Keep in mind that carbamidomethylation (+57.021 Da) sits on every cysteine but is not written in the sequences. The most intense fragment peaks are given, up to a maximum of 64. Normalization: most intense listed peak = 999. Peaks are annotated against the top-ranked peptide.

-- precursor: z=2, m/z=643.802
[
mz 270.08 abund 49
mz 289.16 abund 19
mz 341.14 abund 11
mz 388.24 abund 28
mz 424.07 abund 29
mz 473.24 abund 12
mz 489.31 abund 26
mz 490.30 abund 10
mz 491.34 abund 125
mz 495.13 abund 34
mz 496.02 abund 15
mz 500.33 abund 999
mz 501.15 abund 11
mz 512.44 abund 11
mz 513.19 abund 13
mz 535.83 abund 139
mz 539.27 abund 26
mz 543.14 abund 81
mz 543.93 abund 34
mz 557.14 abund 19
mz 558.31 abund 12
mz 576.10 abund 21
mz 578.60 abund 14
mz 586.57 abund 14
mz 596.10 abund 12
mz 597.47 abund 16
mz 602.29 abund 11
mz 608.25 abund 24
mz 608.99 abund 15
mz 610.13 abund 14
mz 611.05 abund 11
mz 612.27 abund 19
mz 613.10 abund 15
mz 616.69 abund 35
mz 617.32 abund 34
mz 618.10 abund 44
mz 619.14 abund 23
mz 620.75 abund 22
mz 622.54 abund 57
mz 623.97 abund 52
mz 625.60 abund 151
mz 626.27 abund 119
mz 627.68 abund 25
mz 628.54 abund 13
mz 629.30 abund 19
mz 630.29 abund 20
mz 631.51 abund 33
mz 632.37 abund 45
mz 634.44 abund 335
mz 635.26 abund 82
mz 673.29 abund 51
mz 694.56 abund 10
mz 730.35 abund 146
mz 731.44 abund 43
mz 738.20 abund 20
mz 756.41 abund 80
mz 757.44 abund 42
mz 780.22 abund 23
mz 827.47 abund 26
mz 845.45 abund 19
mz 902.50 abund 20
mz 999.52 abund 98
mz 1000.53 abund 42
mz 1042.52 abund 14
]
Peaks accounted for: 500.33 is y10 2+, 634.44 is parent-H2O 2+, 730.35 is y7, 535.83 is y11 2+, 491.34 is y10-H2O 2+, 999.52 is y10, 673.29 is y6, 270.08 is b3-H2O, 731.44 is y7 13C, 1000.53 is y10 13C, 424.07 is b5-H2O, 388.24 is y3, 539.27 is b6-H2O, 827.47 is y8-H2O, 489.31 is y4, 780.22 is b9-H2O, 576.10 is y5, 902.50 is y9, 490.30 is y4 13C
Match: ESAPGDGPSTVNR
ID confidence: 0.99
Also possible: none in contention
Modifications: none | Chemical formula: C51H83N17O22 | Explained intensity: 62% | Bonds covered: 8 of 12 | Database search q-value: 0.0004 | Protein match: Ubiquitin-associated protein 2 (Ubap2, A0A0G2JYI7) | Stretches of unproven order: E1-S2, G5-D6, V11-R13

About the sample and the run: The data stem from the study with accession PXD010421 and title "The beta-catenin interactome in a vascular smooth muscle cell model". The sample material stems from Rattus norvegicus. The sample: strain: A10 (ATCC CRL-1476); material: aortic vascular smooth muscle cells; medium: high glucose DMEM with 10% fetal bovine serum; treatment: rabbit serum control pull-down; extract: immunoprecipitate eluate. The sample was digested using trypsin. Instrument used: LTQ Orbitrap Elite. Fragmentation used: CID. Low-resolution MS/MS; allow 0.5 m/z on fragment masses.